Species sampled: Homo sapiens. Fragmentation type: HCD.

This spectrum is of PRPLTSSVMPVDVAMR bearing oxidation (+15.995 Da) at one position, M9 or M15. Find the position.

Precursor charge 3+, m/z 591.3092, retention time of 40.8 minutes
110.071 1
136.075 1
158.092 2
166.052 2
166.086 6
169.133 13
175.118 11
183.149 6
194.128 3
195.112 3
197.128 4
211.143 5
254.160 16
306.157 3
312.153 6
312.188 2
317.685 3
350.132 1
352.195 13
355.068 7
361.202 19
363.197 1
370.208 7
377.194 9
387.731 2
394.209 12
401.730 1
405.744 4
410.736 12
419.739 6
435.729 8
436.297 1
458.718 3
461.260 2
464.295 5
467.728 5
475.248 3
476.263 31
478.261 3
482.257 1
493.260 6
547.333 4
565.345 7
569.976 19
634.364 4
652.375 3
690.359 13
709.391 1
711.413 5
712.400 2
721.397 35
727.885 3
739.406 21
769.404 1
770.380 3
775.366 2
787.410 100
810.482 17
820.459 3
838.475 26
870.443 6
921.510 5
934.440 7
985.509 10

site: M9 | peptide: PRPLTSSVM(ox)PVDVAMR. The observation of y7^2+ at 394.209, y7 at 787.410 and b9 at 985.509 is consistent with M9 and inconsistent with M15.

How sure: very strong
Interpreted peaks: 158.092 y1-NH3; 169.133 internal-PV-CO; 175.118 y1; 183.149 internal-PL-CO; 197.128 internal-PV; 211.143 internal-PL; 254.160 b2; 306.157 y2; 312.153 internal-PVD; 312.188 internal-PLT; 317.685 b6-H2O^2+; 361.202 b7-H2O^2+; 370.208 b7^2+; 377.194 y3; 394.209 y7^2+; 410.736 b8-H2O^2+; 419.739 b8^2+; 435.729 y8-CH4SO^2+; 458.718 y8-H2O^2+; 464.295 b4; 467.728 y8^2+; 476.263 y4; 482.257 internal-PVDVA; 493.260 b9^2+; 547.333 b5-H2O; 565.345 b5; 569.976 prec-CH4SO^3+; 634.364 b6-H2O; 652.375 b6; 690.359 y6; 711.413 a7; 721.397 b7-H2O; 739.406 b7; 769.404 y7-H2O; 770.380 y7-NH3; 787.410 y7; 810.482 a8; 820.459 b8-H2O; 838.475 b8; 870.443 y8-CH4SO; 921.510 b9-CH4SO; 934.440 y8; 985.509 b9